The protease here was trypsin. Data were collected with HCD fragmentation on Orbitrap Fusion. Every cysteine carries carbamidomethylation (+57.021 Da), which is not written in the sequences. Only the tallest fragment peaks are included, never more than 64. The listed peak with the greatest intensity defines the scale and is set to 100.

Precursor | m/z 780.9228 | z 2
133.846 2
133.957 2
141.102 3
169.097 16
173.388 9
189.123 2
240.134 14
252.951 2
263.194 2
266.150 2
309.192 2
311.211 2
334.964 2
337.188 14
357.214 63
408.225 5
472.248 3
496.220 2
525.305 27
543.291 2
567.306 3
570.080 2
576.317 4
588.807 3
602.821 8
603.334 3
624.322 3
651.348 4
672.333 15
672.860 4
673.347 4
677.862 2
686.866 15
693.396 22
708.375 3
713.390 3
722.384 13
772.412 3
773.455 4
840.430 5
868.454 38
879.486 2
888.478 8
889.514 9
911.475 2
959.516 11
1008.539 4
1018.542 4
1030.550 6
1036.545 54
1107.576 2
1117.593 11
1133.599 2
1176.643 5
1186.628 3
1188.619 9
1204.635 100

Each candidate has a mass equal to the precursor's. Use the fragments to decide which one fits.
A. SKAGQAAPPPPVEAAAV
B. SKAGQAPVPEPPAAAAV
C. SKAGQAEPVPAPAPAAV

C

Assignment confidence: secure
Interpreted peaks: 141.10 PA-CO internal; 169.10 PA internal; 189.12 y2; 240.13 APA internal; 266.15 PAP internal; 337.19 PAPA internal; 357.21 y4; 408.23 PAPAA internal; 472.25 b5; 525.31 y6; 543.29 b6; 567.31 b12++; 602.82 b13++; 651.35 b14++; 672.33 b7; 677.86 b15-H2O++; 686.87 b15++; 693.40 y8; 722.38 b16++; 772.41 precursor-NH3++; 868.45 b9; 889.51 y10; 1036.55 b11; 1133.60 b12; 1176.64 a13; 1186.63 b13-H2O; 1204.64 b13